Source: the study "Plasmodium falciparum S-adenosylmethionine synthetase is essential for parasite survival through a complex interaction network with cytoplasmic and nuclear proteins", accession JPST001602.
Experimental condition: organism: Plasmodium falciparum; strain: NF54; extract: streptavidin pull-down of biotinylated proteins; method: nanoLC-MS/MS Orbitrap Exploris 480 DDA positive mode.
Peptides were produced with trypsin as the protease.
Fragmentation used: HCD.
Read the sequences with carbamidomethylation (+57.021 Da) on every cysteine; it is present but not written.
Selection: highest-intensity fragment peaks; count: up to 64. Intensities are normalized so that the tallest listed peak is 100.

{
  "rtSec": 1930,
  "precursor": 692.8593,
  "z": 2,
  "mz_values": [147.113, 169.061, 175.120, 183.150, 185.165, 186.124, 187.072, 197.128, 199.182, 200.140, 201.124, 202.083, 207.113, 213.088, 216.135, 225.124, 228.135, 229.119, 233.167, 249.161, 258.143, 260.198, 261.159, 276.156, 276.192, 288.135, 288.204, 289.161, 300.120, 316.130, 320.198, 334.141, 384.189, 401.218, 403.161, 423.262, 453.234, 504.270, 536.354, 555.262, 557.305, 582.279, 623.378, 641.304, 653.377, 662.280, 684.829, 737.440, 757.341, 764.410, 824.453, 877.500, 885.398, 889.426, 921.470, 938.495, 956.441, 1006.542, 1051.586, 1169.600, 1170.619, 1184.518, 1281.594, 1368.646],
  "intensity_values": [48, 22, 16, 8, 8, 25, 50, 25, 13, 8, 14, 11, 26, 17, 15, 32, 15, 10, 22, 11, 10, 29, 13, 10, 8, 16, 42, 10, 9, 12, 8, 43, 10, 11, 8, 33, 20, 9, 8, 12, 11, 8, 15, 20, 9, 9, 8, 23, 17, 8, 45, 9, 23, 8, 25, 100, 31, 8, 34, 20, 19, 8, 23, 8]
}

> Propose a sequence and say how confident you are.
EGFLNSNSLYIK (99%)

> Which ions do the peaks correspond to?
147.113 -> y1, 260.198 -> y2, 423.262 -> y3, 623.378 -> y5, 824.453 -> y7, 938.495 -> y8, 1051.586 -> y9, 187.072 -> b2, 334.141 -> b3, 921.470 -> y8-NH3, 169.061 -> b2-H2O, 316.130 -> b3-H2O, 403.161 -> internal NSNS

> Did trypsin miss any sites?
Missed cleavages: none.

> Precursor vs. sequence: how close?
Computed m/z 692.8590, giving +0.4 ppm error.